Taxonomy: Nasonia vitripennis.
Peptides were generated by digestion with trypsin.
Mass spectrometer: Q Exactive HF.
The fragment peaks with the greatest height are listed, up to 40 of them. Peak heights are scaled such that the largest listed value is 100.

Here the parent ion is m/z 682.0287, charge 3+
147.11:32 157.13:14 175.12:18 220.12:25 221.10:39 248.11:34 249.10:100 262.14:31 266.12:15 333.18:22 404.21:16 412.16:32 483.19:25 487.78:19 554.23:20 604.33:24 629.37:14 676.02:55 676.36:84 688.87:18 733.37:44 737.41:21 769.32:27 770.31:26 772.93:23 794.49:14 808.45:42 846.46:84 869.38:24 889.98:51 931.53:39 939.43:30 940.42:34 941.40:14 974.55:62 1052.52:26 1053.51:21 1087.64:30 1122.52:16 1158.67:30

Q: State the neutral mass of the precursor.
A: Applying (m/z − 1.00728) × 3 yields 2043.064 Da.

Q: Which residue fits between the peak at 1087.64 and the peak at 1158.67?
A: Gap 71.03: alanine (A), residue mass 71.04.

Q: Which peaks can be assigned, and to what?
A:
y1 +K	147.11
y2 +D	262.14
y3 +A	333.18
y4 +A	404.21
y6 +SL	604.33
y7 +E	733.37
y8 +L	846.46
y9 +K	974.55
y9 2+	487.78
y10 +I	1087.64
y11 +A	1158.67
y12 2+ +V	629.37
y14 2+ +SE	737.41
y15 2+ +A	772.93
y16 2+ +A	808.45
y17 2+ +Y	889.98
b2 +QH	266.12
b2-H2O	248.11
b2-NH3	249.10
b3-NH3	412.16
b4-NH3	483.19
b5-NH3	554.23
b7-H2O	769.32
b7-NH3	770.31
b8-NH3	869.38
b9-H2O	939.43
b9-NH3	940.42
b10-H2O	1052.52
b10-NH3	1053.51
parent-H2O 3+	676.02
parent-NH3 3+	676.36

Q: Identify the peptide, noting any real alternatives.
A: QHYAASEVAIKLESLAADK
Match confidence: 99%

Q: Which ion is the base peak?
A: m/z 249.10 is b2-NH3: the first 2 residues (QH), charge 1+ after loss of ammonia.